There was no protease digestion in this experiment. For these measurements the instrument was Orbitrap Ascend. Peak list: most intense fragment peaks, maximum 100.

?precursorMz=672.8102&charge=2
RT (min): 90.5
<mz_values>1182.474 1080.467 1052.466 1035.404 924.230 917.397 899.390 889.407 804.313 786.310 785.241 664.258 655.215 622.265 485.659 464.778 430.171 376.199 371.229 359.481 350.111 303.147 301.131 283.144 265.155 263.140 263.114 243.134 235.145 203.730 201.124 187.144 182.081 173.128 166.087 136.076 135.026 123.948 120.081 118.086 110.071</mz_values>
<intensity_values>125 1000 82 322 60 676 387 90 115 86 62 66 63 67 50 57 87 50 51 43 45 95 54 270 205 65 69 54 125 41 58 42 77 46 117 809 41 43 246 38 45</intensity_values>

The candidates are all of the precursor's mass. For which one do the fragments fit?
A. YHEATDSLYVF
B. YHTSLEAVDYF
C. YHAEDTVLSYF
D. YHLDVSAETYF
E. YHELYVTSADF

The peptide is YHEATDSLYVF (A). Looking at matched b and y ions, we get 7 for A, 2 for B, 2 for C, 2 for D and 3 for E.

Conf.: 0.99
Assigned peaks:
110.07,Imm-H
120.08,Imm-F
136.08,Imm-Y
166.09,y1
173.13,internal-SL-CO
201.12,internal-SL
235.15,internal-YV-CO
263.14,internal-YV
265.16,y2
301.13,b2
430.17,b3
786.31,b7-H2O
804.31,b7
889.41,a8
899.39,b8-H2O
917.40,b8
1052.47,a9
1080.47,b9